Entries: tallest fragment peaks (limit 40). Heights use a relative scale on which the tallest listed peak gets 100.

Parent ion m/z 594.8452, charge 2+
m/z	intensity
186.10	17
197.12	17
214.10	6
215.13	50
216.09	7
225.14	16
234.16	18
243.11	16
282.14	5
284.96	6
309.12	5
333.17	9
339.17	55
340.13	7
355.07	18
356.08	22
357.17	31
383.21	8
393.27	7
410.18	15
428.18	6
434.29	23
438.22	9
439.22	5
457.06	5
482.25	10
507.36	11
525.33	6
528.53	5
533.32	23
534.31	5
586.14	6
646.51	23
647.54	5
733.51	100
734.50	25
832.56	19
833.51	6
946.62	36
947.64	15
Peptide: ELNVSIVTVSK
Certainty: very high
Mods: none
Chemical formula: C52H93N13O18
Share of listed intensity explained: 73%
Bond coverage: 8 of 10
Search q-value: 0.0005
Species: Ruminiclostridium cellulolyticum
Neutral mass: 1187.676 Da
Stretches of unproven order: E1-L2, S10-K11
Fragment annotation: 215.13 a2 | 225.14 b2-H2O | 234.16 y2 | 243.11 b2 | 333.17 y3 | 339.17 b3-H2O | 357.17 b3 | 428.18 a4 | 434.29 y4 | 438.22 b4-H2O | 525.33 b5-H2O | 533.32 y5 | 534.31 y5 isotope | 646.51 y6 | 647.54 y6 isotope | 733.51 y7 | 734.50 y7 isotope | 832.56 y8 | 833.51 y8 isotope | 946.62 y9 | 947.64 y9 isotope

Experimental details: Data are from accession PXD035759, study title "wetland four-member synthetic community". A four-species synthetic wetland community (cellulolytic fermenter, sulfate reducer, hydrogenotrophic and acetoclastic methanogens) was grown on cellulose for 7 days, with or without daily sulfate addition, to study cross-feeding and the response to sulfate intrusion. The sample: organism: Ruminiclostridium cellulolyticum + Desulfovibrio vulgaris + Methanospirillum hungatei + Methanosaeta concilii; strain: H10 + Hildenborough + JF-1 + GP6; material: cells (quad-culture cell pellet); medium: modified VM medium with 10 g/L cellulose. The peptides result from digestion with trypsin. Peptides were fragmented with HCD and the spectra were recorded on LTQ Orbitrap Elite. Fragment masses are of low resolution, good to about 0.5 m/z.